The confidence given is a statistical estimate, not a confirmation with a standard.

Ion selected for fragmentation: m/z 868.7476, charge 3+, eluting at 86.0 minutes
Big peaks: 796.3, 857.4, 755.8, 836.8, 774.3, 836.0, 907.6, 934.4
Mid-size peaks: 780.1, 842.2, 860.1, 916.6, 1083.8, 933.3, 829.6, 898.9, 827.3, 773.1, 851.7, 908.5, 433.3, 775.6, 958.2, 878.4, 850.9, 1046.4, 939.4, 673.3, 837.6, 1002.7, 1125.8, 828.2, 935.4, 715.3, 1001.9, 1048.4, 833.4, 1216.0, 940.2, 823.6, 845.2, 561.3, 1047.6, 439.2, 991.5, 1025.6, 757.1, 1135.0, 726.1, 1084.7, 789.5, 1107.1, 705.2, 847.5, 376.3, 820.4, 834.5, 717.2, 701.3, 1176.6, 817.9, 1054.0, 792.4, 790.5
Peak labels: 439.2 [y3]; 774.3 [y6]; 934.4 [y7]; 1176.6 [y9]; 726.1 [y11^2+]; 991.5 [b7]; 715.3 [b10^2+]; 836.0 [b12^2+]; 1001.9 [b15^2+]; 1083.8 [b16^2+]; 1216.0 [b18^2+]; 1054.0 [y17-18^2+]; 935.4 [y7 isotope]
Top candidate: [TMT6plex]-LHGLNINYNC[Carbamidomethyl]EIC[Carbamidomethyl]GN[Deamidated]YTYR
P(correct): 30%
Next best: [TMT6plex]-LHGLN[Deamidated]INYNC[Carbamidomethyl]EIC[Carbamidomethyl]GNYTYR 25%; [TMT6plex]-LHGLNINYN[Deamidated]C[Carbamidomethyl]EIC[Carbamidomethyl]GNYTYR 20%; [TMT6plex]-LHGLNIN[Deamidated]YNC[Carbamidomethyl]EIC[Carbamidomethyl]GNYTYR 10%
Measured neutral mass: 2603.221 Da

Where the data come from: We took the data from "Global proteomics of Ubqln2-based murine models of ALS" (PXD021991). Species listed for the study: Homo sapiens and Mus musculus. The sample: material: hippocampus; tmt channels: Ubqln2 knockout and wild type littermates mixed; method: TMT10-plex SPS-MS3, Orbitrap Fusion; fraction: 2. enzyme=trypsin. The technique used to fragment the peptides was CID. Low-resolution MS/MS; allow 0.5 m/z on fragment masses.